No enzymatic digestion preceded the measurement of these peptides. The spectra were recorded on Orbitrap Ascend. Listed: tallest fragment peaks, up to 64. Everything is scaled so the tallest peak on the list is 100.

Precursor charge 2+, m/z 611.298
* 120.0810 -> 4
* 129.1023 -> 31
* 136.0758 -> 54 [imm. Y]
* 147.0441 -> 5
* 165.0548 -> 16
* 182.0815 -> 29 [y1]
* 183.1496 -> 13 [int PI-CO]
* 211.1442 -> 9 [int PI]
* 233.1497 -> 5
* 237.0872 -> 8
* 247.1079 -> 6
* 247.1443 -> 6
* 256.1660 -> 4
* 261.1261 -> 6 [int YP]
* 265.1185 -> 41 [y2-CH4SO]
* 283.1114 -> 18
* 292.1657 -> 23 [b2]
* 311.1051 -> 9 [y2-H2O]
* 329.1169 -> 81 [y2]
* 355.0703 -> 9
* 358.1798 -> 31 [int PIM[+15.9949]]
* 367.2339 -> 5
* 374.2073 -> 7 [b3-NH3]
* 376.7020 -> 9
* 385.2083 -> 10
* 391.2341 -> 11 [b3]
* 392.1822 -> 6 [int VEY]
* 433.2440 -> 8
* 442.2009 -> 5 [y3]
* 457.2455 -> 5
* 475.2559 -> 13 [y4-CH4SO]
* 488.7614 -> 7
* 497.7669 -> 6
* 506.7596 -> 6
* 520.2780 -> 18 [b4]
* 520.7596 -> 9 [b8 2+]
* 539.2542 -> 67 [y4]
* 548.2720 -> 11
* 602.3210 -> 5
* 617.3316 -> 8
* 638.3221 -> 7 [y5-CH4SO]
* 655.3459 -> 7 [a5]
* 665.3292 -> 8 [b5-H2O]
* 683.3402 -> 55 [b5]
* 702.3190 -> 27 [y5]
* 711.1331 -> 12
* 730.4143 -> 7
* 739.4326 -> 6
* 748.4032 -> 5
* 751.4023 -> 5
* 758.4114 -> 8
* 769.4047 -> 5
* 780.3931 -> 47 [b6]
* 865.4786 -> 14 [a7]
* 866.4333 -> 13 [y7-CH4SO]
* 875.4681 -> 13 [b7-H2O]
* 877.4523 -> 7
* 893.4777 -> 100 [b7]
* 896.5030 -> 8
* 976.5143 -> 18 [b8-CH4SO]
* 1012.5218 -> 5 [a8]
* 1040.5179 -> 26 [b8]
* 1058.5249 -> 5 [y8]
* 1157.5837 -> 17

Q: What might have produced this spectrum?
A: YKVEYPIM[+15.9949]Y
ID confidence: 99%

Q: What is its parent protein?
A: Glutathione S-transferase 3, mitochondrial (MGST3, O14880), residues 36 to 44.

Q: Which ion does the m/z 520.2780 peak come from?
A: The annotation at m/z 520.2780 is b4, which stands for the first 4 residues (YKVE), charge 1+.